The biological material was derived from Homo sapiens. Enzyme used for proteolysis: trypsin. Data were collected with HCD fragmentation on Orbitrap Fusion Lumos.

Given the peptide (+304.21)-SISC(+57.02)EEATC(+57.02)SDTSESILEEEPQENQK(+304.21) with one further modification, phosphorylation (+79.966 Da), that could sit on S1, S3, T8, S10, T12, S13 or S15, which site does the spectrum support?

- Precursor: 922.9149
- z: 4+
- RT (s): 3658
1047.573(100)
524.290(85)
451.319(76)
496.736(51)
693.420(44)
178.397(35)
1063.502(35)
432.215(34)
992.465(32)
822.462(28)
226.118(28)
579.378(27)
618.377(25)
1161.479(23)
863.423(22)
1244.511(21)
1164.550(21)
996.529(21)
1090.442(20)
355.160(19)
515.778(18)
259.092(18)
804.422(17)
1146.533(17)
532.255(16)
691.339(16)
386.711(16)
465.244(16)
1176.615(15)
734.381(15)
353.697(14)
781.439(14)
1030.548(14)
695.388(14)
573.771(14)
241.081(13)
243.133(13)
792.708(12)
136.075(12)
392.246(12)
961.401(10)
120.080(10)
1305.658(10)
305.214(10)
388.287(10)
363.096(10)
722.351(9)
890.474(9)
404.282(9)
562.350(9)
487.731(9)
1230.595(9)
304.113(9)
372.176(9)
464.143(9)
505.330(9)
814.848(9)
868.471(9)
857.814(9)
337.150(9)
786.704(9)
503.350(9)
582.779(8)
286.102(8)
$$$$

Checked against b1 at 392.246 and b2 at 505.330: S3 fits, no fit for S1. When tested against b5 at 961.401, b6 at 1090.442 and b7 at 1161.479, the placement at S3 holds and the placement at T8 does not. Compatible with b5 at 961.401, b6 at 1090.442 and b7 at 1161.479: S3. Not compatible: S10. Modification site S3, peptide (+304.21)-SIS(+79.97)C(+57.02)EEATC(+57.02)SDTSESILEEEPQENQK(+304.21).

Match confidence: 99%
Peak assignments: 226.118 -> internal PQ; 241.081 -> internal EE-18; 243.133 -> internal LE; 259.092 -> internal EE; 286.102 -> internal SDT-18; 304.113 -> internal SDT; 305.214 -> tag ion; 337.150 -> internal EPQ-18; 355.160 -> internal EPQ; 363.096 -> internal C(+57.02)SD; 372.176 -> internal LEE; 392.246 -> b1; 451.319 -> y1; 464.143 -> internal TC(+57.02)SD; 505.330 -> b2; 515.778 -> y6-17^2+; 524.290 -> y6^2+; 562.350 -> y2-17; 579.378 -> y2; 693.420 -> y3; 734.381 -> b4-98; 822.462 -> y4; 863.423 -> b5-98; 961.401 -> b5; 992.465 -> b6-98; 1030.548 -> y6-17; 1047.573 -> y6; 1063.502 -> b7-98; 1090.442 -> b6; 1161.479 -> b7; 1164.550 -> b8-98; 1176.615 -> y7; 1244.511 -> b8-18; 1305.658 -> y8